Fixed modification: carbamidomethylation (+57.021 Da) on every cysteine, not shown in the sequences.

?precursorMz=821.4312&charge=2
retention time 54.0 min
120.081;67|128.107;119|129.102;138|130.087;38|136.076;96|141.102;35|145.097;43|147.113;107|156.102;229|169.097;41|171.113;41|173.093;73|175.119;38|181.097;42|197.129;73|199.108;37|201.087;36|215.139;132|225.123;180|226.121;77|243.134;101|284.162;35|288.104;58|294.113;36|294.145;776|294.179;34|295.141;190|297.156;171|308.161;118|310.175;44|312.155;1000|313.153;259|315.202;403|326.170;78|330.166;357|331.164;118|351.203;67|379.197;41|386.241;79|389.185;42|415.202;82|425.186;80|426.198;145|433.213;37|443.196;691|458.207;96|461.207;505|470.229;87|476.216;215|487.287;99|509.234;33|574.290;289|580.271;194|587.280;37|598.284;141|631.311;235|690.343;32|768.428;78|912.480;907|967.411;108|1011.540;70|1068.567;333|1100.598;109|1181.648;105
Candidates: {"[+42.0106]-LSSMLGVPAQETAPAK": 0.99}
PTMs: acetylation on the N-terminus; Formula: C71H120N18O24S; Monoisotopic mass: 1640.8444 Da; Mass error: +2.1 ppm; Matched intensity: 67%; Cleavages seen: 11 of 15; Protein: Thiamine-triphosphatase (THTPA, Q9BU02); Organism: Homo sapiens; Measured neutral mass: 1640.848 Da
Peak labels:
120.081;67 (n/a)|128.107;119 (a1)|129.102;138 (y1-H2O)|130.087;38 (y1-NH3)|136.076;96 (n/a)|141.102;35 (int. PA-CO)|145.097;43 (int. TA-CO)|147.113;107 (y1)|156.102;229 (b1)|169.097;41 (int. PA)|171.113;41 (int. LG)|173.093;73 (int. TA)|175.119;38 (n/a)|181.097;42 (n/a)|197.129;73 (int. VP)|199.108;37 (n/a)|201.087;36 (n/a)|215.139;132 (a2)|225.123;180 (b2-H2O)|226.121;77 (n/a)|243.134;101 (b2)|284.162;35 (n/a)|288.104;58 (n/a)|294.113;36 (n/a)|294.145;776 (n/a)|294.179;34 (n/a)|295.141;190 (n/a)|297.156;171 (int. PAQ)|308.161;118 (n/a)|310.175;44 (n/a)|312.155;1000 (b3-H2O)|313.153;259 (n/a)|315.202;403 (y3)|326.170;78 (n/a)|330.166;357 (b3)|331.164;118 (n/a)|351.203;67 (n/a)|379.197;41 (n/a)|386.241;79 (y4)|389.185;42 (int. SMLG)|415.202;82 (n/a)|425.186;80 (n/a)|426.198;145 (int. PAQE)|433.213;37 (a4)|443.196;691 (b4-H2O)|458.207;96 (n/a)|461.207;505 (b4)|470.229;87 (n/a)|476.216;215 (n/a)|487.287;99 (y5)|509.234;33 (n/a)|574.290;289 (b5)|580.271;194 (n/a)|587.280;37 (n/a)|598.284;141 (int. PAQETA)|631.311;235 (b6)|690.343;32 (n/a)|768.428;78 (n/a)|912.480;907 (y9)|967.411;108 (n/a)|1011.540;70 (y10)|1068.567;333 (y11)|1100.598;109 (n/a)|1181.648;105 (y12)

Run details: The origin of the sample is Homo sapiens. Enzyme used for proteolysis: trypsin. Tandem mass spectra were obtained by HCD.